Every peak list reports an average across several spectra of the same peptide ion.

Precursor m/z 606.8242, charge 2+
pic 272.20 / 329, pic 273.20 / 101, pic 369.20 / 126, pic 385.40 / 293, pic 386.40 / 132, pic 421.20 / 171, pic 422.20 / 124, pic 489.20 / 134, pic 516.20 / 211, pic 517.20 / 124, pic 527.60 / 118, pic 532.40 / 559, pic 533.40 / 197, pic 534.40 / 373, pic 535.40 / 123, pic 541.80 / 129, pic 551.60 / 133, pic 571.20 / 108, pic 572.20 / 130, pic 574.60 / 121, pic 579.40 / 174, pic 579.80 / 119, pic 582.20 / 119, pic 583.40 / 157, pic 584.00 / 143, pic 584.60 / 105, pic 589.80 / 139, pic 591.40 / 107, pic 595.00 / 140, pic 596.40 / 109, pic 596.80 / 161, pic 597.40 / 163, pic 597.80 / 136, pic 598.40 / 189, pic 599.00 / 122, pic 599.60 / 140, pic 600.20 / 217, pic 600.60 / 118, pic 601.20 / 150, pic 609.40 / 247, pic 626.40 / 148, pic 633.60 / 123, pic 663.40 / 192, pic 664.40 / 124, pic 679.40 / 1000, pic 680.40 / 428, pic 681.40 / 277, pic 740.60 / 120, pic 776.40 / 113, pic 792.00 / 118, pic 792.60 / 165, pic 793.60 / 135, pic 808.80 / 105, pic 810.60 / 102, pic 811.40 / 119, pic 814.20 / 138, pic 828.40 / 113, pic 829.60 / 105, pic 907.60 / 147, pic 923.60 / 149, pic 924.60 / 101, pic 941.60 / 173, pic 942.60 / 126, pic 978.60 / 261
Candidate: FSADIFFIPR
Confidence: 0.99
Alternatives: none in contention
PTMs: none; Elemental formula: C60H85N13O14; Theoretical neutral mass: 1211.6339 Da; Intensity explained: 41%; Cleavages seen: 7 of 9; Protein match: Protein archease (zbtb8os, Q566V0); Species: Danio rerio; Stretches of unproven order: F1-S2, P9-R10
Matched peaks:
pic 272.20 / 329 = y2+, pic 273.20 / 101 = unassigned, pic 369.20 / 126 = unassigned, pic 385.40 / 293 = y3+, pic 386.40 / 132 = unassigned, pic 421.20 / 171 = b4+, pic 422.20 / 124 = unassigned, pic 489.20 / 134 = unassigned, pic 516.20 / 211 = unassigned, pic 517.20 / 124 = unassigned, pic 527.60 / 118 = unassigned, pic 532.40 / 559 = y4+, pic 533.40 / 197 = y4+ M+1, pic 534.40 / 373 = b5+, pic 535.40 / 123 = b5+ M+1, pic 541.80 / 129 = unassigned, pic 551.60 / 133 = unassigned, pic 571.20 / 108 = unassigned, pic 572.20 / 130 = unassigned, pic 574.60 / 121 = unassigned, pic 579.40 / 174 = unassigned, pic 579.80 / 119 = unassigned, pic 582.20 / 119 = unassigned, pic 583.40 / 157 = unassigned, pic 584.00 / 143 = unassigned, pic 584.60 / 105 = unassigned, pic 589.80 / 139 = unassigned, pic 591.40 / 107 = unassigned, pic 595.00 / 140 = unassigned, pic 596.40 / 109 = unassigned, pic 596.80 / 161 = unassigned, pic 597.40 / 163 = unassigned, pic 597.80 / 136 = unassigned, pic 598.40 / 189 = unassigned, pic 599.00 / 122 = unassigned, pic 599.60 / 140 = unassigned, pic 600.20 / 217 = unassigned, pic 600.60 / 118 = unassigned, pic 601.20 / 150 = unassigned, pic 609.40 / 247 = unassigned, pic 626.40 / 148 = unassigned, pic 633.60 / 123 = unassigned, pic 663.40 / 192 = b6-H2O+, pic 664.40 / 124 = unassigned, pic 679.40 / 1000 = y5+, pic 680.40 / 428 = y5+ M+1, pic 681.40 / 277 = unassigned, pic 740.60 / 120 = unassigned, pic 776.40 / 113 = unassigned, pic 792.00 / 118 = unassigned, pic 792.60 / 165 = y6+, pic 793.60 / 135 = unassigned, pic 808.80 / 105 = unassigned, pic 810.60 / 102 = unassigned, pic 811.40 / 119 = unassigned, pic 814.20 / 138 = unassigned, pic 828.40 / 113 = b7+, pic 829.60 / 105 = unassigned, pic 907.60 / 147 = y7+, pic 923.60 / 149 = unassigned, pic 924.60 / 101 = unassigned, pic 941.60 / 173 = b8+, pic 942.60 / 126 = b8+ M+1, pic 978.60 / 261 = y8+

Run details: The sample derives from Danio rerio. Dissociation method: CID. Fragment masses are of low resolution, good to about 0.5 m/z.